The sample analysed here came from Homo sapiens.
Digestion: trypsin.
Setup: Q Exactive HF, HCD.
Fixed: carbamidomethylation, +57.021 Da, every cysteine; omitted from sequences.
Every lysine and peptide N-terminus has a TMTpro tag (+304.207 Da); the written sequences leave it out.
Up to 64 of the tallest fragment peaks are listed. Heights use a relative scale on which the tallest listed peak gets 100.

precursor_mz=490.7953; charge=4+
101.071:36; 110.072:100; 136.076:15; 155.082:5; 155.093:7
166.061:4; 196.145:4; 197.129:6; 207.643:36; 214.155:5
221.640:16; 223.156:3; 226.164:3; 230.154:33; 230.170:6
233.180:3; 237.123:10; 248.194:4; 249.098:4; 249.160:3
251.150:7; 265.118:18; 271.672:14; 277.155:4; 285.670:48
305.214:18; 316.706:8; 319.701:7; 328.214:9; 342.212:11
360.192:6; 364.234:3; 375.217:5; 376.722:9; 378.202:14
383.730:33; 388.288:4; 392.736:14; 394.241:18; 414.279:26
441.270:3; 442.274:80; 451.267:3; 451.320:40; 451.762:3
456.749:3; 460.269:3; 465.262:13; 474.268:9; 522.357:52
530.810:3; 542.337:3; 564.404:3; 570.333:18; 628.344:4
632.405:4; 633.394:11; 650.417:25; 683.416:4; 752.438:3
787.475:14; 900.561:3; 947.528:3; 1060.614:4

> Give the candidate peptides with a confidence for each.
* HQITYLIHQAK (prob. 99%)

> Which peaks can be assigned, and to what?
* 110.07 = imm(H)
* 442.27 = b_1+
* 522.36 = y_2+
* 285.67 = b_2++
* 451.32 = y_1+
* 101.07 = imm(Q)
* 383.73 = b_4-H2O++
* 414.28 = a_1+
* 650.42 = y_3+
* 305.21 = intact tag
* 265.12 = TY internal
* 394.24 = y_4++
* 570.33 = b_2+
* 221.64 = b_1++
* 136.08 = imm(Y)
* 787.48 = y_4+
* 392.74 = b_4++
* 378.20 = ITY internal
* 465.26 = b_5-H2O++
* 633.39 = y_3-NH3+
* 342.21 = b_3++
* 237.12 = TY-CO internal
* 474.27 = b_5++
* 251.15 = IH internal
* 360.19 = ITY-H2O internal
* 277.16 = b_2-NH3++
* 632.41 = y_3-H2O+
* 1060.61 = b_6+
* 683.42 = b_3+
* 530.81 = b_6++
* 947.53 = b_5+
* 364.23 = LIH internal
* 223.16 = IH-CO internal
* 900.56 = y_5+
* 542.34 = a_2+
* 226.16 = y_1++